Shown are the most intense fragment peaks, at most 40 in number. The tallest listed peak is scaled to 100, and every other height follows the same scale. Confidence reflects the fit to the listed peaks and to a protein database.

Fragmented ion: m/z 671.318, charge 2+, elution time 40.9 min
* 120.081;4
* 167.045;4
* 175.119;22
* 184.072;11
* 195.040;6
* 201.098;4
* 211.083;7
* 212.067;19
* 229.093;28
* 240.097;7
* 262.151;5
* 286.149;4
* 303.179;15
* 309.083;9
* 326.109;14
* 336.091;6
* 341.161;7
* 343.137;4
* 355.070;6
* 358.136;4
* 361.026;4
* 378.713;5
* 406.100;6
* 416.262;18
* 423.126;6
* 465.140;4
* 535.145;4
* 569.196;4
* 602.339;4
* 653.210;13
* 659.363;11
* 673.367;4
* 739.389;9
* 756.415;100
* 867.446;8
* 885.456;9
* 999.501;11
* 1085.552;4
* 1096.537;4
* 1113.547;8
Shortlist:
#1 NNNNEPGWIQR - 0.99
Modifications: none
Chemical formula: C56H84N20O19
Monoisotopic mass: 1340.6222 Da
Matched intensity: 74%
Bond coverage: 9 of 10
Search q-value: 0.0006
Source protein: Sodium/potassium-transporting ATPase subunit alpha-B (PTSG_07829, F2UGG2)
Residues: 1106-1116
Observed mass: 1340.621 Da
Order not fixed by the main ion series: none
Fragment matches:
m/z 756.415: y6
m/z 229.093: b2
m/z 175.119: y1
m/z 212.067: b2-NH3
m/z 416.262: y3
m/z 303.179: y2
m/z 326.109: b3-NH3
m/z 659.363: y5
m/z 999.501: y8
m/z 885.456: y7
m/z 739.389: y6-NH3
m/z 1113.547: y9
m/z 867.446: y7-H2O
m/z 341.161: internal PGW
m/z 211.083: b2-H2O
m/z 378.713: y6++
m/z 343.137: b3
m/z 602.339: y4
m/z 286.149: y2-NH3
m/z 569.196: b5-NH3
m/z 201.098: a2
m/z 358.136: internal NNE

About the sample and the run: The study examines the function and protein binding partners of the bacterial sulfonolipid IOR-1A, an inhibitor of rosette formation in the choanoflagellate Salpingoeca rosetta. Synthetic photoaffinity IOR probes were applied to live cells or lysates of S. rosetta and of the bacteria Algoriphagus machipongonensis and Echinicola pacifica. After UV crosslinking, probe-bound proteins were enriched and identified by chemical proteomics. Proteolysis was carried out with trypsin.